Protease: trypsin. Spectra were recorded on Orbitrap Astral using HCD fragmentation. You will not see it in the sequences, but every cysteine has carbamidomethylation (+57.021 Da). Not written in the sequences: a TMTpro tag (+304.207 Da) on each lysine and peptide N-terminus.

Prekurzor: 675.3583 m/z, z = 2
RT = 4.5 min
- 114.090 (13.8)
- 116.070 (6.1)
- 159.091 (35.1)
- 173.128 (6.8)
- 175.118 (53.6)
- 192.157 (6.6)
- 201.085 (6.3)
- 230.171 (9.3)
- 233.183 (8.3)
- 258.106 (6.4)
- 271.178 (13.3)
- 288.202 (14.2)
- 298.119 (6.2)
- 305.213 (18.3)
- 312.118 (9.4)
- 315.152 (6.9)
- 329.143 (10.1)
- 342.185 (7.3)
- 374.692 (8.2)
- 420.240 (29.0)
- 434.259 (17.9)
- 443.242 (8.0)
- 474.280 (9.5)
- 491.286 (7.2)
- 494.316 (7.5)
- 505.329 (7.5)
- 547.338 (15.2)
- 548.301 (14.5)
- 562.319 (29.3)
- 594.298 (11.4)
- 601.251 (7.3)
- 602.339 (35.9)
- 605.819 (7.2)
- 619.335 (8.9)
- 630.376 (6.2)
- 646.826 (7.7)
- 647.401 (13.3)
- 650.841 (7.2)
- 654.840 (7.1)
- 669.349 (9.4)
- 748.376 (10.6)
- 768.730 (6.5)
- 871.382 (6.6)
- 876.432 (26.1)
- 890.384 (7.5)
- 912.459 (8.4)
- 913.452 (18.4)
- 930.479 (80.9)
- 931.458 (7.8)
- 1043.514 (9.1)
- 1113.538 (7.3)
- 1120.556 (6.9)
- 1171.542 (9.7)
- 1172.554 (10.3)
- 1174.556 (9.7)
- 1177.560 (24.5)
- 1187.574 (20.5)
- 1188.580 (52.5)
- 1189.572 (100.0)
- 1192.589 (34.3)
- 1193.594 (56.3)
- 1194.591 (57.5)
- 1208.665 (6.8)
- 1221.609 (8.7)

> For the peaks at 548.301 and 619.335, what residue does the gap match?
Gap: 71.034 | Match: alanine (A) | Residue mass: 71.037

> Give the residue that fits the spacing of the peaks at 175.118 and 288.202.
That is a gap of 113.084, so it matches leucine or isoleucine (L/I) (residue mass 113.084).

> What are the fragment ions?
175.118 (y1), 288.202 (y2), 474.280 (y3), 602.339 (y4), 930.479 (y7), 420.240 (b1), 548.301 (b2), 619.335 (b3), 748.376 (b4), 876.432 (b5), 271.178 (y2-17), 912.459 (y7-18), 913.452 (y7-17), 329.143 (int QAE), 159.091 (immonium W), 305.213 (intact tag)

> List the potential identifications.
DQAEQWLR, very high, 99%

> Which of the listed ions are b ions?
b1, b2, b3, b4 and b5.